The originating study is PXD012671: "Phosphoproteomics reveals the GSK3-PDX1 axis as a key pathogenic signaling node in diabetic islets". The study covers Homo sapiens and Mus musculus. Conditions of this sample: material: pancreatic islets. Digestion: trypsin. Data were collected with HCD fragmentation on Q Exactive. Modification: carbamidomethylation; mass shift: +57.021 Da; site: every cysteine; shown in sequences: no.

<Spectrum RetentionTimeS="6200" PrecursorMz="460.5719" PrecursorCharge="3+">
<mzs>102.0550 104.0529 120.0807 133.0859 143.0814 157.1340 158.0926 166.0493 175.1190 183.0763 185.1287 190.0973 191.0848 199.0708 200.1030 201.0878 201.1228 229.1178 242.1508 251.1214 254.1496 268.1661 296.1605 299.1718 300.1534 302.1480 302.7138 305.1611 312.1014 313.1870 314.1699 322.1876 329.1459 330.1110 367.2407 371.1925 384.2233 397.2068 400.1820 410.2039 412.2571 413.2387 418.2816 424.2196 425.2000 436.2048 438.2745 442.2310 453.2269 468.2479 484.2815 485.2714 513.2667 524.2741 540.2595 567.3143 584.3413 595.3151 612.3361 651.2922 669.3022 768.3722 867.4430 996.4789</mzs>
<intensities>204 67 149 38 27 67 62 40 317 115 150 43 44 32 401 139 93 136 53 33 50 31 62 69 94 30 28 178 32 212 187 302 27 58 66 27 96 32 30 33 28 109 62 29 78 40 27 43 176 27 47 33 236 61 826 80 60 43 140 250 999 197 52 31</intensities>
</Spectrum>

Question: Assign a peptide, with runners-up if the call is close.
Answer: AQLAEVVESMFR (confidence 99%)

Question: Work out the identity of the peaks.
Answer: imm. E = 102.0550; imm. M = 104.0529; imm. F = 120.0807; internal-LA-28 = 157.1340; y1-17 = 158.0926; y1 = 175.1190; b2-17 = 183.0763; internal-LA = 185.1287; b2 = 200.1030; internal-AE = 201.0878; internal-EV-28 = 201.1228; internal-EV = 229.1178; internal-QL = 242.1508; b3-17 = 296.1605; internal-AEV = 300.1534; y2-17 = 305.1611; b3 = 313.1870; internal-LAE = 314.1699; y2 = 322.1876; b4 = 384.2233; internal-LAEV = 413.2387; y3-17 = 436.2048; internal-QLAE = 442.2310; y3 = 453.2269; a5 = 485.2714; b5 = 513.2667; y4 = 540.2595; a6 = 584.3413; b6 = 612.3361; y5-18 = 651.2922; y5 = 669.3022; y6 = 768.3722; y7 = 867.4430; y8 = 996.4789

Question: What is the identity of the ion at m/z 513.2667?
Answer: The m/z 513.2667 peak is b5, meaning the first 5 residues (AQLAE), charge 1+.

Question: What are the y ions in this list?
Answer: y1, y2, y3, y4, y5, y6, y7 and y8.